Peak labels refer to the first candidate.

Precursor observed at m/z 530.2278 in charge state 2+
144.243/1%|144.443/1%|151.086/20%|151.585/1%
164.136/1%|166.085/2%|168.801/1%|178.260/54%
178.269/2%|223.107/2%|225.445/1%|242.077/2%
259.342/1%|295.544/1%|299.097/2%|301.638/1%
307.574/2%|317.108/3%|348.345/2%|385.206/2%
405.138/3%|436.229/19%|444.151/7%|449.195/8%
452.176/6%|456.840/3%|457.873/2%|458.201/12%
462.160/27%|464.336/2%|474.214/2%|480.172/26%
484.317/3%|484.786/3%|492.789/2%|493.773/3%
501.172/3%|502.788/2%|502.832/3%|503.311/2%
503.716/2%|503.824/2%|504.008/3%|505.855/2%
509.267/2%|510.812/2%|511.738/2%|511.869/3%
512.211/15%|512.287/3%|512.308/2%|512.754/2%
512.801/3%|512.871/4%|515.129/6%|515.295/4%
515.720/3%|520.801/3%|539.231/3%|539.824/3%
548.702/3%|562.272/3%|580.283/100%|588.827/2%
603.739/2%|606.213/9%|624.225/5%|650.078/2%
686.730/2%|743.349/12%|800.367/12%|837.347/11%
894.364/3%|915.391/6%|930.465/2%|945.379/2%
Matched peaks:
166.085 → y1
223.107 → y2
436.229 → y4
580.283 → y6
743.349 → y7
800.367 → y8
915.391 → y9
458.201 → y9^2
317.108 → b4
480.172 → b5
624.225 → b7
837.347 → b9
894.364 → b10
562.272 → y6-H2O
449.195 → y9-H2O^2
242.077 → b3-H2O
299.097 → b4-H2O
462.160 → b5-H2O
606.213 → b7-H2O
452.176 → a5
Putative peptide: GSDGYGSGRGF (confidence 0.99)
Chemical formula: C44H62N14O17
Error: -0.7 ppm
Bonds covered: 7 of 10
Source protein: Heterogeneous nuclear ribonucleoproteins A2/B1 (HNRNPA2B1, P22626)
Measured neutral mass: 1058.441 Da
Order not fixed by the main ion series: G1-S2, G6-S7, G8-R9

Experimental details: The sample comes from Homo sapiens. Which protease was used? None; the peptides were measured undigested. Acquisition: CID on Orbitrap Fusion Lumos.